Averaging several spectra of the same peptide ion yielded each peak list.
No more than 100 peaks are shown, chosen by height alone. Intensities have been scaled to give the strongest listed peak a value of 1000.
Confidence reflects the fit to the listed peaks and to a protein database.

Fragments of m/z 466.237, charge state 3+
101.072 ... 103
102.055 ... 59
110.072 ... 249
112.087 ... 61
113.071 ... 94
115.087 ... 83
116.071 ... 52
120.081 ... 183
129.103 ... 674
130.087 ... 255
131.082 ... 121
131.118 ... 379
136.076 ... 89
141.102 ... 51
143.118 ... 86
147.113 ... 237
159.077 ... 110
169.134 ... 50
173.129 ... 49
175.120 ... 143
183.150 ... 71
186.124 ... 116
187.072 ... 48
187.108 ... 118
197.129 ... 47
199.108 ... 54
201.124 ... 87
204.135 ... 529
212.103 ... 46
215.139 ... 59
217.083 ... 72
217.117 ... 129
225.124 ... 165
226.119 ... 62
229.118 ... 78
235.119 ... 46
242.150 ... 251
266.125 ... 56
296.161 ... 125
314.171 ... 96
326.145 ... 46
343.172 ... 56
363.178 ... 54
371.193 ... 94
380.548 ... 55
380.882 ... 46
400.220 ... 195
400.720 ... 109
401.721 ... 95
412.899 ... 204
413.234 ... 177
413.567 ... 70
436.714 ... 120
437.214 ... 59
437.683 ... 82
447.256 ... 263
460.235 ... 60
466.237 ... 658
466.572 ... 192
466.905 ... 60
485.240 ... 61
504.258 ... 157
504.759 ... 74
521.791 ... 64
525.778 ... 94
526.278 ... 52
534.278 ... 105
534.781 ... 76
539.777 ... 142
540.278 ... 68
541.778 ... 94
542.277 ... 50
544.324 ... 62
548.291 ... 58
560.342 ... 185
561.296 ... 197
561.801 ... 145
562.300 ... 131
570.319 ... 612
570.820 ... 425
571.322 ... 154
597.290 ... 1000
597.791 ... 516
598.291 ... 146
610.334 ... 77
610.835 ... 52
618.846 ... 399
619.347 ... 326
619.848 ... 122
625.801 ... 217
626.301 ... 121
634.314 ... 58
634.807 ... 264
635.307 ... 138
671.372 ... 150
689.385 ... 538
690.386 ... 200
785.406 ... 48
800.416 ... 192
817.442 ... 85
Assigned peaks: 147.113 = y1 +K; 204.135 = y2 +G; 187.072 = b2 +AD; 343.172 = b3 +R; 539.777 = b9^2; 597.290 = b10^2 +D; 625.801 = b11^2 +G; 129.103 = y1-H2O; 130.087 = y1-NH3; 186.124 = y2-H2O; 187.108 = y2-NH3; 326.145 = b3-NH3; 785.406 = b7-NH3; 159.077 = a2; 460.235 = p-H2O^3; 466.237 = p^3; 102.055 = imm E; 112.087 = imm R-NH3; 120.081 = imm F; 466.572 = p^3 isotope; 466.905 = p^3 2nd isotope; 540.278 = b9^2 isotope; 597.791 = b10^2 isotope; 598.291 = b10^2 2nd isotope; 626.301 = b11^2 isotope
Plausible peptides:
* ADRVGFRFEDGK, very strong
Mods: none; Elemental formula: C61H93N19O19; Calculated mass: 1395.6895 Da; Share of listed intensity explained: 36%; Backbone bonds with an ion: 5 of 11; Organism: Escherichia coli

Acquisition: Sample organism: Escherichia coli. For these spectra the fragmentation method was HCD.